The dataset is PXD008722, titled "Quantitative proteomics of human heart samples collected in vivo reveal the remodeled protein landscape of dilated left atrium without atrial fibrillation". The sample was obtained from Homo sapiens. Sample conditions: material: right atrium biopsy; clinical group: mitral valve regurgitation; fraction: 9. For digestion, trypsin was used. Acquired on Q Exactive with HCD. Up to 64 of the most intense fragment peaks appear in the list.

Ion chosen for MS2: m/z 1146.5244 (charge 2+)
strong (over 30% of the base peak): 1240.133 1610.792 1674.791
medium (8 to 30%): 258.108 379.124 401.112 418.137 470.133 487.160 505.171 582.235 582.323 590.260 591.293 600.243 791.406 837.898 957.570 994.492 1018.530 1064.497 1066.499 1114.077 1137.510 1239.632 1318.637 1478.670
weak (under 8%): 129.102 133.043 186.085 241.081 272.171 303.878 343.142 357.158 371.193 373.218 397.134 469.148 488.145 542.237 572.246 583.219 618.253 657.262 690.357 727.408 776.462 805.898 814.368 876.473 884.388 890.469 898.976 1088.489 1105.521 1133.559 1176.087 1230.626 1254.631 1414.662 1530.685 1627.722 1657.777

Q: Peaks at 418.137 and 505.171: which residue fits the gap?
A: The spacing comes out at 87.034. That corresponds to serine (S), residue mass 87.032.

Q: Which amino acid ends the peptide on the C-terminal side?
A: Arginine [R].

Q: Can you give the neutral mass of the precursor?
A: The m/z less the proton mass (1.00728), all multiplied by 2, is 2291.034 Da.

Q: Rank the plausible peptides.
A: {"QEC[Carbamidomethyl]SIPVC[Carbamidomethyl]GQDQVTVAM[Oxidation]TPR": "99%"}

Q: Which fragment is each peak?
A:
| m/z | ion |
|---|---|
| 272.17 | y2 |
| 373.22 | y3 |
| 591.29 | y5 |
| 690.36 | y6 |
| 791.41 | y7 |
| 890.47 | y8 |
| 1018.53 | y9 |
| 1133.56 | y10 |
| 1318.64 | y12 |
| 1478.67 | y13 |
| 1674.79 | y15 |
| 837.90 | y15^2 |
| 258.11 | b2 |
| 418.14 | b3 |
| 505.17 | b4 |
| 618.25 | b5 |
| 814.37 | b7 |
| 727.41 | y7-CH4SO |
| 1254.63 | y12-CH4SO |
| 1414.66 | y13-CH4SO |
| 1610.79 | y15-CH4SO |
| 805.90 | y15-CH4SO^2 |
| 241.08 | b2-NH3 |
| 401.11 | b3-NH3 |
| 487.16 | b4-H2O |
| 488.15 | b4-NH3 |
| 600.24 | b5-H2O |
| 590.26 | a5 |
| 1137.51 | prec-H2O^2 |
| 357.16 | int. PVC[Carbamidomethyl] |
| 542.24 | int. PVC[Carbamidomethyl]GQ |
| 657.26 | int. PVC[Carbamidomethyl]GQD |
| 133.04 | immonium C(cam) |

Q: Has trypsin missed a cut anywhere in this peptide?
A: No.

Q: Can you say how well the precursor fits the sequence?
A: We calculate m/z 1146.5245, so the error is -0.1 ppm.

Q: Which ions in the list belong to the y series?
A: y2, y3, y5, y6, y7, y8, y9, y10, y12, y13 and y15.

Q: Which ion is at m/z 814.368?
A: The peak at m/z 814.368 is b7: the first 7 residues (QECSIPV), charge 1+.